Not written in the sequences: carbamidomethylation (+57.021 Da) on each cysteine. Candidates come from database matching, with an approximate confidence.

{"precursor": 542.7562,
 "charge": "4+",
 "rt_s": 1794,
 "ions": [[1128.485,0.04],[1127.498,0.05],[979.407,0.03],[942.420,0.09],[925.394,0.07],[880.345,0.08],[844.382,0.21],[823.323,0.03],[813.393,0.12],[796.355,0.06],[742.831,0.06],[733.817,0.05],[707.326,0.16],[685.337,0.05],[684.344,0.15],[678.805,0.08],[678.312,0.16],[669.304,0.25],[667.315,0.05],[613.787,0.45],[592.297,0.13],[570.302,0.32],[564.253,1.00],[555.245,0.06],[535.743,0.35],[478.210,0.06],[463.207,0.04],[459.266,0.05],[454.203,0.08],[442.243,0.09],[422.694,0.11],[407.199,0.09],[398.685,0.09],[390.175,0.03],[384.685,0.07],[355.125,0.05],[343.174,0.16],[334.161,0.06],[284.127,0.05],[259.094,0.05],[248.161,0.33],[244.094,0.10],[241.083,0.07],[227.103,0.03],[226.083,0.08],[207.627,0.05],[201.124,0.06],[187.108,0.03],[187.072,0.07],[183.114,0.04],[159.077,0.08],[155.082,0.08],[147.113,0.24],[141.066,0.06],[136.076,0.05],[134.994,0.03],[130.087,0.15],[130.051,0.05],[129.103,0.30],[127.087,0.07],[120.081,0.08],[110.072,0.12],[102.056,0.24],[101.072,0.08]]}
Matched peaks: 147.113 = y1, 248.161 = y2, 592.297 = y5, 707.326 = y6, 844.382 = y7, 422.694 = y7²⁺, 535.743 = y9²⁺, 1127.498 = y10, 564.253 = y10²⁺, 613.787 = y11²⁺, 678.312 = y12²⁺, 742.831 = y13²⁺, 187.072 = b2, 343.174 = b3, 442.243 = b4, 570.302 = b5, 684.344 = b6, 813.393 = b7, 407.199 = b7²⁺, 555.245 = b15³⁺, 129.103 = y1-H2O, 130.087 = y1-NH3, 478.210 = y8-H2O²⁺, 669.304 = y12-H2O²⁺, 667.315 = b6-NH3, 334.161 = b6-NH3²⁺, 796.355 = b7-NH3, 398.685 = b7-NH3²⁺, 463.207 = b8-NH3²⁺, 159.077 = a2, 127.087 = internal-GP-CO, 155.082 = internal-GP, 226.083 = internal-NE-H2O, 227.103 = internal-PE, 241.083 = internal-EE-H2O, 244.094 = internal-NE, 259.094 = internal-EE, 284.127 = internal-GPE, 101.072 = Q immonium, 102.056 = E immonium, 110.072 = H immonium
Top candidate: GERVQNEEVGPEHDSQETK
ID confidence: firm
Modified residues: none
Formula: C87H138N28O37
Calculated monoisotopic mass: 2166.9778 Da
Mass error: +8.3 ppm
Cleavages seen: 15 of 18
Protein: CapZ-interacting protein (RCSD1, Q6JBY9)
Taxon: Homo sapiens
Stretches of unproven order: G1-E2, P11-E12, Q16-E17

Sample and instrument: Sample species: Homo sapiens. The sample: method: Q Exactive, LC-MS/MS. Enzymatic digestion was performed using trypsin. These are HCD spectra.